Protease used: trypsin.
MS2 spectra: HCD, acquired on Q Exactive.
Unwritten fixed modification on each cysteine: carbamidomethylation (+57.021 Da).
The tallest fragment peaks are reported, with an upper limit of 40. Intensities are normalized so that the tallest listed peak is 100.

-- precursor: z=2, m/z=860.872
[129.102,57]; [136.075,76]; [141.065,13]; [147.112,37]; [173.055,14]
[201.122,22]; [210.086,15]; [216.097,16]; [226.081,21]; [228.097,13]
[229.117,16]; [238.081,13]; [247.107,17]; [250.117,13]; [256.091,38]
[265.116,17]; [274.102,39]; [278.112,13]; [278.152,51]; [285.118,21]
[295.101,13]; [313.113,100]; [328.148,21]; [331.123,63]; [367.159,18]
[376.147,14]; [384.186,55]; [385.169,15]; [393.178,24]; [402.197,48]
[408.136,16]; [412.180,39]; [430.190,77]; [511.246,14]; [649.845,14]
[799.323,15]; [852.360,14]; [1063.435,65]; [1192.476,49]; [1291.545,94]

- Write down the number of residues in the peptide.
  It has 15 residues.

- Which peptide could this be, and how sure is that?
  DGTGVVEYTNYEDMK
Conf.: confident, 99%

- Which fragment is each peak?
  129.102 -> y1-H2O, 136.075 -> imm Y, 147.112 -> y1, 173.055 -> b2, 201.122 -> VE-CO internal, 216.097 -> TN internal, 229.117 -> VE internal, 247.107 -> YT-H2O internal, 250.117 -> NY-CO internal, 256.091 -> b3-H2O, 265.116 -> YT internal, 274.102 -> b3, 278.112 -> NY internal, 278.152 -> y2, 313.113 -> b4-H2O, 331.123 -> b4, 376.147 -> y3-NH3, 393.178 -> y3, 402.197 -> a5, 408.136 -> YED internal, 412.180 -> b5-H2O, 430.190 -> b5, 511.246 -> b6-H2O, 799.323 -> y6, 852.360 -> prec-NH3^2, 1063.435 -> y8, 1192.476 -> y9, 1291.545 -> y10

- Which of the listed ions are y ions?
  y1, y2, y3, y6, y8, y9 and y10.

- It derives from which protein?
  Bm7293, isoform a (bma-rsp-3.1, A0A0J9Y154), residues 158 to 172.

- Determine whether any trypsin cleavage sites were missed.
  No missed cleavages.

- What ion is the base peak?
  The identity of the m/z 313.113 peak is b4-H2O: the first 4 residues (DGTG), charge 1+ after loss of water.